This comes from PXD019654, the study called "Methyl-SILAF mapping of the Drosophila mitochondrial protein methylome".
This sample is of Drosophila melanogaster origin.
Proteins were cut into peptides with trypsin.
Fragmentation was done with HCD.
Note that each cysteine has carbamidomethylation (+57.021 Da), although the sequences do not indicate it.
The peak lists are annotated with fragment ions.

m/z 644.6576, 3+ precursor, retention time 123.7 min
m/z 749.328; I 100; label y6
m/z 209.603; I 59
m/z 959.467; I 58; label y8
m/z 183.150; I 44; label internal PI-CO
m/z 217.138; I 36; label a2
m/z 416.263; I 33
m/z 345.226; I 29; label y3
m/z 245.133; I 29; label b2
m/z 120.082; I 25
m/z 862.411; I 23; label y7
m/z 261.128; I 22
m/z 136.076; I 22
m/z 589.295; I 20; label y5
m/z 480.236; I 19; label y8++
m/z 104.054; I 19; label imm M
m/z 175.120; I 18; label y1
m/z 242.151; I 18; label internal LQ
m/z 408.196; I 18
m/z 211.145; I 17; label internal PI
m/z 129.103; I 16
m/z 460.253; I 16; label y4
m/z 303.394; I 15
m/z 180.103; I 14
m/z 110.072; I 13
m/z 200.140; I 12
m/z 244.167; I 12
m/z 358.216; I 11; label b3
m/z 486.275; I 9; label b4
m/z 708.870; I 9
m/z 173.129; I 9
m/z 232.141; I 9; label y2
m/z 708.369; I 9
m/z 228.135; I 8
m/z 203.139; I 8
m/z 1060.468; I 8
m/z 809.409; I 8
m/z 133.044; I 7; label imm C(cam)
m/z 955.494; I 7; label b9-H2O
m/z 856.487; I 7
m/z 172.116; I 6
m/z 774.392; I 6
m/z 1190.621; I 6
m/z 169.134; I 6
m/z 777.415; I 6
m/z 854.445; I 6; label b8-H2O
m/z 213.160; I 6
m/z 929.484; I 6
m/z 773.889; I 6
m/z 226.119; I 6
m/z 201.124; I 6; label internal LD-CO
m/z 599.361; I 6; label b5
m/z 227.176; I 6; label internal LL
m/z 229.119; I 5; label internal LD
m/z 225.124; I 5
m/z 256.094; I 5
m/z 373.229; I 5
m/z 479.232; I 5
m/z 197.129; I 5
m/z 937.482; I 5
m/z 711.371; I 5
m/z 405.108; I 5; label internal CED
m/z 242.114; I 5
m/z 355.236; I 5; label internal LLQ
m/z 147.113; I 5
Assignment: MLLQLDGTTPICEDIGR (confidence 0.99)
Modified residues: only the fixed ones; Chemical formula: C81H138N22O28S2; Calculated mass: 1930.9492 Da; Mass error: +0.9 ppm; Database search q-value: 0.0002; Organism: Drosophila melanogaster; Precursor neutral mass: 1930.951 Da; Stretches of unproven order: M1-L2, D6-T9